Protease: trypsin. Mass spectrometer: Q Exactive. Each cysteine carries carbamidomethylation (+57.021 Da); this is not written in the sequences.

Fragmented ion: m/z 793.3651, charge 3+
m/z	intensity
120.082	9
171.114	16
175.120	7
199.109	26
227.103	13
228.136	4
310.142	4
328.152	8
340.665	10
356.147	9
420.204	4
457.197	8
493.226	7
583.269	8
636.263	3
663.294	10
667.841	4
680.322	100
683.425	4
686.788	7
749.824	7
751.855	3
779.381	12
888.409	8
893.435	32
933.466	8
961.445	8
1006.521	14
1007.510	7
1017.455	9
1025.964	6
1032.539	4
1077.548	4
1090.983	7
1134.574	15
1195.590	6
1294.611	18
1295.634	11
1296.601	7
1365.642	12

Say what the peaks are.
120.082	imm(F)
171.114	a2+
175.120	y1+
199.109	b2+
227.103	int PE
228.136	int IN
310.142	b3-H2O+
328.152	b3+
340.665	y5++
356.147	int PEE
420.204	y3+
457.197	b4+
583.269	y4+
663.294	y5-NH3+
680.322	y5+
686.788	b13++
751.855	y13++
779.381	y6+
893.435	y7+
961.445	y17++
1006.521	y8+
1017.455	y18-NH3++
1025.964	y18++
1077.548	y9+
1134.574	y10+
1294.611	y11+
1365.642	y12+

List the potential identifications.
  TPEEFSQGHACGAINVPYMNR: confident, 99%

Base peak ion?
The ion y5+ accounts for m/z 680.322: the last 5 residues (PYMNR), charge 1+.

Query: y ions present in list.
y1, y3, y4, y5, y6, y7, y8, y9, y10, y11, y12, y13, y17 and y18.

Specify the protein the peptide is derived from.
Thiosulfate sulfurtransferase 16, chloroplastic (STR16, Q39129), residues 31 to 51; number of other genes with the same peptide: 1.

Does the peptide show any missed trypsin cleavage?
No missed sites.